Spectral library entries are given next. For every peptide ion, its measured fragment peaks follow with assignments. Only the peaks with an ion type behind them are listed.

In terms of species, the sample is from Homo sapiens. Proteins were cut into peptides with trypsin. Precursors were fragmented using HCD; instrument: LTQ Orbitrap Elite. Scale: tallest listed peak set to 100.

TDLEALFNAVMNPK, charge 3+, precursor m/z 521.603
mz:120.081 int:100 [imm(F)]
mz:129.103 int:17 [y1-H2O]
mz:130.087 int:7 [y1-NH3]
mz:143.118 int:4 [internal-AV-CO]
mz:147.113 int:14 [y1]
mz:158.092 int:7 [internal-NA-CO]
mz:171.113 int:3 [internal-AV]
mz:186.088 int:3 [internal-NA]
mz:189.088 int:10 [a2]
mz:201.125 int:9 [internal-DL-CO]
mz:215.139 int:5 [internal-LE-CO]
mz:217.083 int:13 [b2]
mz:226.155 int:9 [y2-H2O]
mz:229.119 int:8 [internal-DL]
mz:243.134 int:13 [internal-LE]
mz:244.166 int:60 [y2]
mz:246.092 int:4 [internal-MN]
mz:262.119 int:14 [internal-FN]
mz:285.156 int:4 [internal-NAV]
mz:296.160 int:3 [internal-LEA-H2O]
mz:314.171 int:14 [internal-LEA]
mz:330.167 int:5 [b3]
mz:341.182 int:11 [y3-NH3]
mz:358.165 int:6 [internal-DLE]
mz:358.210 int:19 [y3]
mz:387.204 int:7 [y7²⁺]
mz:429.200 int:4 [internal-DLEA]
mz:459.209 int:4 [b4]
mz:489.250 int:32 [y4]
mz:530.249 int:11 [b5]
mz:588.319 int:18 [y5]
mz:643.327 int:3 [b6]
mz:659.356 int:8 [y6]
mz:756.373 int:5 [y7-NH3]
mz:773.394 int:7 [y7]
How sure: 0.99

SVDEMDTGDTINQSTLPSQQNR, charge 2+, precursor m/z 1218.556
mz:159.113 int:6 [a2]
mz:175.120 int:6 [y1]
mz:187.108 int:5 [b2]
mz:217.082 int:4 [internal-DT]
mz:243.109 int:2 [internal-NQ]
mz:245.078 int:14 [internal-DE]
mz:274.104 int:2 [internal-DTG]
mz:289.163 int:6 [y2]
mz:302.136 int:7 [b3]
mz:344.147 int:1 [internal-VDE]
mz:348.123 int:2 [internal-MDT]
mz:358.108 int:2 [internal-DEM-H2O]
mz:376.118 int:5 [internal-DEM]
mz:389.130 int:2 [internal-DTGD]
mz:400.195 int:2 [y3-NH3]
mz:403.184 int:2 [a4]
mz:413.168 int:3 [b4-H2O]
mz:417.221 int:6 [y3]
mz:431.178 int:7 [b4]
mz:441.208 int:2 [internal-PSQQ]
mz:491.146 int:4 [internal-DEMD]
mz:545.280 int:3 [y4]
mz:555.252 int:2 [internal-PSQQN]
mz:562.215 int:1 [b5]
mz:632.313 int:4 [y5]
mz:677.242 int:2 [b6]
mz:711.356 int:3 [y6-H2O]
mz:712.338 int:10 [y6-NH3]
mz:729.366 int:100 [y6]
mz:760.284 int:1 [b7-H2O]
mz:778.288 int:2 [b7]
mz:825.431 int:2 [y7-NH3]
mz:842.449 int:14 [y7]
mz:932.336 int:1 [b9-H2O]
mz:943.497 int:10 [y8]
mz:1030.531 int:18 [y9]
mz:1033.382 int:3 [b10-H2O]
mz:1051.392 int:2 [b10]
mz:1141.567 int:3 [y10-NH3]
mz:1146.464 int:2 [b11-H2O]
mz:1158.589 int:8 [y10]
mz:1255.611 int:4 [y11-NH3]
mz:1272.634 int:24 [y11]
mz:1385.719 int:6 [y12]
mz:1486.766 int:8 [y13]
mz:1601.788 int:3 [y14]
mz:1641.787 int:1 [y15-NH3]
mz:1658.816 int:8 [y15]
mz:1759.864 int:5 [y16]
mz:1874.887 int:4 [y17]
How sure: 0.99

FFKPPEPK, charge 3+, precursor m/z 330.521
mz:120.081 int:100 [imm(F)]
mz:129.103 int:57 [y1-H2O]
mz:130.087 int:2 [y1-NH3]
mz:147.113 int:3 [y1]
mz:226.155 int:4 [y2-H2O]
mz:244.166 int:17 [y2]
mz:267.150 int:3 [a2]
mz:284.161 int:3 [y5²⁺]
mz:324.156 int:13 [internal-PPE]
mz:355.199 int:4 [y3-H2O]
mz:470.263 int:6 [y4]
mz:549.303 int:2 [y5-H2O]
mz:567.315 int:24 [y5]
How sure: 0.98